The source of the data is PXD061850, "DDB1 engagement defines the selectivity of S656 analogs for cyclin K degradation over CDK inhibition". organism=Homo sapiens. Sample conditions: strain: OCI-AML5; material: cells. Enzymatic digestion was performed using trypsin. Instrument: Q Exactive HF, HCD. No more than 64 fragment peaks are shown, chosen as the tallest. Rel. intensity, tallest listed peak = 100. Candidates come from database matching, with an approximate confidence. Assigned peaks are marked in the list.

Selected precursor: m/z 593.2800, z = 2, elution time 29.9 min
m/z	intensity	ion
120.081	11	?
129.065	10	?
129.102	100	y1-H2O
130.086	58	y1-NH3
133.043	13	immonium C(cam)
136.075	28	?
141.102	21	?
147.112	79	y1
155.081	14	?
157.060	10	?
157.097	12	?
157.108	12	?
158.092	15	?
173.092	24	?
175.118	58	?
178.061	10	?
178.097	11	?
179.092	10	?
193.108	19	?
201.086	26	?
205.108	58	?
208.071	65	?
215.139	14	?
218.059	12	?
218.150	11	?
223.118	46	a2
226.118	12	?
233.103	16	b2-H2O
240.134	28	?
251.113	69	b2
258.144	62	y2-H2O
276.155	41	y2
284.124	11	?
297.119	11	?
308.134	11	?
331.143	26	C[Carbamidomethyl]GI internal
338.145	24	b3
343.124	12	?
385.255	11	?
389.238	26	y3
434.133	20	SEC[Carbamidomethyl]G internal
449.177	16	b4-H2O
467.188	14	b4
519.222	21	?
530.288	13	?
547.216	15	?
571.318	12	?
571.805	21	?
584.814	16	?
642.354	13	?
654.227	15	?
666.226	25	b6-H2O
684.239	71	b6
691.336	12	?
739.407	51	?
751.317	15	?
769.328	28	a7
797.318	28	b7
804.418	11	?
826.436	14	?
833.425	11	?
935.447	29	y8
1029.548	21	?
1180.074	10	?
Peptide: [Delta:H(2)C(2)]-SHSEC[Carbamidomethyl]GIIEK [90%]
Modifications: an acetaldehyde adduct on the N-terminus and carbamidomethylation on C5
Calculated monoisotopic mass: 1184.5496 Da
Error: -3.5 ppm
Bonds covered: 7 of 9
From protein: Probable ATP-dependent RNA helicase DDX20 (DDX20, Q9UHI6)
Residues: 520-529
Observed mass: 1184.545 Da
Stretches of unproven order: S1-H2, C5-G6